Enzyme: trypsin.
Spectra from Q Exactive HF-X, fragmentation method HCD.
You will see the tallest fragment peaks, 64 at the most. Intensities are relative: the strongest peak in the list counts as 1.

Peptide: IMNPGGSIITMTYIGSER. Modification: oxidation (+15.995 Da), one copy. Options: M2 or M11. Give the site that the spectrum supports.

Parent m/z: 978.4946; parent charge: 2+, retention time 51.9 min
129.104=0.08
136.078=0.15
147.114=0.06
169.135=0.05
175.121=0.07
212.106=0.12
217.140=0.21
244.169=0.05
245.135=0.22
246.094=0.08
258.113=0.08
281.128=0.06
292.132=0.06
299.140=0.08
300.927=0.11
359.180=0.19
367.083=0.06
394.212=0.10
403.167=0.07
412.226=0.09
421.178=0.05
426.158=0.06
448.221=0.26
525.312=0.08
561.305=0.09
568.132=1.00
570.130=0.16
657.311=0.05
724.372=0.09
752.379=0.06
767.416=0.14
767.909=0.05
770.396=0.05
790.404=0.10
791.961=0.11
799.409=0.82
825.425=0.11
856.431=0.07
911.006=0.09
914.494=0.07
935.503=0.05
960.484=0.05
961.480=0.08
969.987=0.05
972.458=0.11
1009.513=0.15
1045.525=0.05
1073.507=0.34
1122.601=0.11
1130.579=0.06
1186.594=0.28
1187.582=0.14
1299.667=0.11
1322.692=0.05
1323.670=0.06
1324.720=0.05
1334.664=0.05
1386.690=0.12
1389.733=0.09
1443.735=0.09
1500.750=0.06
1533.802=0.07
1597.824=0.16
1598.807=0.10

Assigned site M11: IMNPGGSIITM[Oxidation]TYIGSER. Ion(s) y15 2+ at 799.409, y9 at 1073.507 and y10 at 1186.594: match for M11, no match for M2.

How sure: confident
Assignments: 799.409 -> y15 2+, 1073.507 -> y9, 1186.594 -> y10, 448.221 -> y4, 245.135 -> b2, 217.140 -> a2, 359.180 -> b3, 1597.824 -> y15, 1009.513 -> y9-CH4SO, 136.078 -> Imm-Y, 212.106 -> internal NP, 972.458 -> y8, 825.425 -> y7, 1299.667 -> y11, 1122.601 -> y10-CH4SO, 790.404 -> y15-H2O 2+, 561.305 -> y5, 412.226 -> internal PGGSI, 1443.735 -> y13, 724.372 -> y6, 299.140 -> internal PGGS, 525.312 -> internal PGGSII, 246.094 -> internal MN, 856.431 -> y16 2+, 1533.802 -> y15-CH4SO, 175.121 -> y1, 752.379 -> b8-H2O, 1500.750 -> y14, 657.311 -> b7, 770.396 -> b8, 969.987 -> precursor-NH3 2+